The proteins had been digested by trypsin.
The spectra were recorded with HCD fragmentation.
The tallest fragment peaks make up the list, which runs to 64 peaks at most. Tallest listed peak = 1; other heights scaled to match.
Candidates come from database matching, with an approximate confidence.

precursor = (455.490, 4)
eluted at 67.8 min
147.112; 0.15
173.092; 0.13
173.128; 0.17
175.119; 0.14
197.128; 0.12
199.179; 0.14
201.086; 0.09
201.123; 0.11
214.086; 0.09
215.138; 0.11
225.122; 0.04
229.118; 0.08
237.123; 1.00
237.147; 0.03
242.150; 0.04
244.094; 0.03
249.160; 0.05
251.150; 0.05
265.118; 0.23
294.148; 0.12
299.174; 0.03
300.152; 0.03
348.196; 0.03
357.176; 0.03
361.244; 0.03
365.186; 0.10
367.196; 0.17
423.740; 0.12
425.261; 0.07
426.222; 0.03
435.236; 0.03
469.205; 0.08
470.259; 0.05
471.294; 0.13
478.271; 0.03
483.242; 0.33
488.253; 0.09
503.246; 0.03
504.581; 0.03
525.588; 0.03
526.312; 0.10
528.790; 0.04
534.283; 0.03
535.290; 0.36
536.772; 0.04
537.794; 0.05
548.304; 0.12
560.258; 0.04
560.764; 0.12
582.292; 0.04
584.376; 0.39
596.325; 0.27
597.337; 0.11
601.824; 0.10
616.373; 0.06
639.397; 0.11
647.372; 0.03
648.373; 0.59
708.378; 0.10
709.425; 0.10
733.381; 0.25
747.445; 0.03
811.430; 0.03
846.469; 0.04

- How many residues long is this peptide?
  It contains 16 residues.

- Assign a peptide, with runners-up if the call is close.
  ILQDM[+15.9949]GAEVIHLGHNR
Chance of being right: 99%

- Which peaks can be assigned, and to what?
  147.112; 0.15 ?
173.092; 0.13 ?
173.128; 0.17 ?
175.119; 0.14 y(1)
197.128; 0.12 ?
199.179; 0.14 a(2)
201.086; 0.09 ?
201.123; 0.11 ?
214.086; 0.09 ?
215.138; 0.11 ?
225.122; 0.04 ?
229.118; 0.08 ?
237.123; 1.00 ?
237.147; 0.03 ?
242.150; 0.04 ?
244.094; 0.03 ?
249.160; 0.05 ?
251.150; 0.05 ?
265.118; 0.23 ?
294.148; 0.12 ?
299.174; 0.03 ?
300.152; 0.03 ?
348.196; 0.03 ?
357.176; 0.03 int LQD
361.244; 0.03 ?
365.186; 0.10 ?
367.196; 0.17 y(6)++
423.740; 0.12 y(7)++
425.261; 0.07 ?
426.222; 0.03 y(3)
435.236; 0.03 ?
469.205; 0.08 ?
470.259; 0.05 b(4)
471.294; 0.13 ?
478.271; 0.03 ?
483.242; 0.33 y(4)
488.253; 0.09 ?
503.246; 0.03 ?
504.581; 0.03 ?
525.588; 0.03 ?
526.312; 0.10 ?
528.790; 0.04 y(9)-H2O++
534.283; 0.03 ?
535.290; 0.36 ?
536.772; 0.04 ?
537.794; 0.05 y(9)++
548.304; 0.12 ?
560.258; 0.04 ?
560.764; 0.12 ?
582.292; 0.04 ?
584.376; 0.39 ?
596.325; 0.27 y(5)
597.337; 0.11 ?
601.824; 0.10 y(11)++
616.373; 0.06 ?
639.397; 0.11 ?
647.372; 0.03 ?
648.373; 0.59 ?
708.378; 0.10 ?
709.425; 0.10 ?
733.381; 0.25 y(6)
747.445; 0.03 ?
811.430; 0.03 ?
846.469; 0.04 y(7)